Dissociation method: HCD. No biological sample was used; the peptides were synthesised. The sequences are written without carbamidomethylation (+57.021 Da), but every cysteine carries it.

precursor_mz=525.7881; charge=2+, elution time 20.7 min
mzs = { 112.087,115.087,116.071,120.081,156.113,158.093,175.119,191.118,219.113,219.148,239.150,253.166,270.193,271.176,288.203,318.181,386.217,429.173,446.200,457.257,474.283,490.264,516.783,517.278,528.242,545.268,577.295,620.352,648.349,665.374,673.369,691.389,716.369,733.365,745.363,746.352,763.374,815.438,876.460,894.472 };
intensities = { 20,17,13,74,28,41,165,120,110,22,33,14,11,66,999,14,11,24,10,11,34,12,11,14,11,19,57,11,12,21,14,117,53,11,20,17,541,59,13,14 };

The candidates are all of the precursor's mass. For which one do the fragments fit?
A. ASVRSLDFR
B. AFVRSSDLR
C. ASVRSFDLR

Choice B, AFVRSSDLR.

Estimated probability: 0.99
Fragment ions: imm(R-NH3) 112.09 | imm(F) 120.08 | y1-NH3+ 158.09 | y1+ 175.12 | a2+ 191.12 | b2+ 219.11 | y2-H2O+ 270.19 | y2-NH3+ 271.18 | y2+ 288.20 | b3+ 318.18 | int. RSSD 446.20 | b4-NH3+ 457.26 | b4+ 474.28 | y4+ 490.26 | precursor-H2O++ 516.78 | precursor-NH3++ 517.28 | y5+ 577.30 | a6+ 620.35 | b6+ 648.35 | y6-NH3+ 716.37 | b7-H2O+ 745.36 | b7-NH3+ 746.35 | b7+ 763.37 | y7-NH3+ 815.44 | b8+ 876.46